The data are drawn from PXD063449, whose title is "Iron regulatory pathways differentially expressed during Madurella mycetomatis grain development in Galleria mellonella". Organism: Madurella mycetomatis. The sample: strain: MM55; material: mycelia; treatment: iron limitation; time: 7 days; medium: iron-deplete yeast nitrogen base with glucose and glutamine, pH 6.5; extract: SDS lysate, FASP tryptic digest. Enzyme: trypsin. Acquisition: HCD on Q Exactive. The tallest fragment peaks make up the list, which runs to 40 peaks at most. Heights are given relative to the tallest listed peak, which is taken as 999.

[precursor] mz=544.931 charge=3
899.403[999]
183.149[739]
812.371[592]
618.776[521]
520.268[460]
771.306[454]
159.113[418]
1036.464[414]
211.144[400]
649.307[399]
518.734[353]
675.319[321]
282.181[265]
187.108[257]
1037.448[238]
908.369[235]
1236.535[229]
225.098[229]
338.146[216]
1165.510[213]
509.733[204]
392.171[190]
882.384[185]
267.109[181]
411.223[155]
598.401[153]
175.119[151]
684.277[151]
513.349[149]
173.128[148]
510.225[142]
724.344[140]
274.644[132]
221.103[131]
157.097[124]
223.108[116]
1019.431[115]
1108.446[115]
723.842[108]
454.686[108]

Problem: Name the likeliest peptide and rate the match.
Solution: VSPLAEHSYEGC[Carbamidomethyl]RK (almost certain)

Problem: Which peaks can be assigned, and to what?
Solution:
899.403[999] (y7)
183.149[739] (internal-PL-CO)
812.371[592] (y6)
618.776[521] (y10++)
520.268[460] (y4)
771.306[454] (unassigned)
159.113[418] (a2)
1036.464[414] (y8)
211.144[400] (internal-PL)
649.307[399] (y5)
518.734[353] (y8++)
675.319[321] (y11++)
282.181[265] (internal-PLA)
187.108[257] (b2)
1037.448[238] (unassigned)
908.369[235] (unassigned)
1236.535[229] (y10)
225.098[229] (internal-HS)
338.146[216] (internal-AEH)
1165.510[213] (y9)
509.733[204] (y8-H2O++)
392.171[190] (unassigned)
882.384[185] (y7-NH3)
267.109[181] (internal-EH)
411.223[155] (internal-PLAE)
598.401[153] (unassigned)
175.119[151] (unassigned)
684.277[151] (unassigned)
513.349[149] (unassigned)
173.128[148] (unassigned)
510.225[142] (y8-NH3++)
724.344[140] (y12++ isotope)
274.644[132] (unassigned)
221.103[131] (unassigned)
157.097[124] (unassigned)
223.108[116] (unassigned)
1019.431[115] (y8-NH3)
1108.446[115] (unassigned)
723.842[108] (y12++)
454.686[108] (unassigned)

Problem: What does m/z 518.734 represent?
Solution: You are looking at y8++ at m/z 518.734, which corresponds to the last 8 residues (HSYEGCRK), charge 2+.

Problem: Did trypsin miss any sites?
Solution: Yes, 1: after R13.

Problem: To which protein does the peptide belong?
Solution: Importin subunit beta-4 (MMYC01_200851, A0A175WGT3), residues 712 to 725.

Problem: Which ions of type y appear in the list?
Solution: y4, y5, y6, y7, y8, y9, y10, y11 and y12.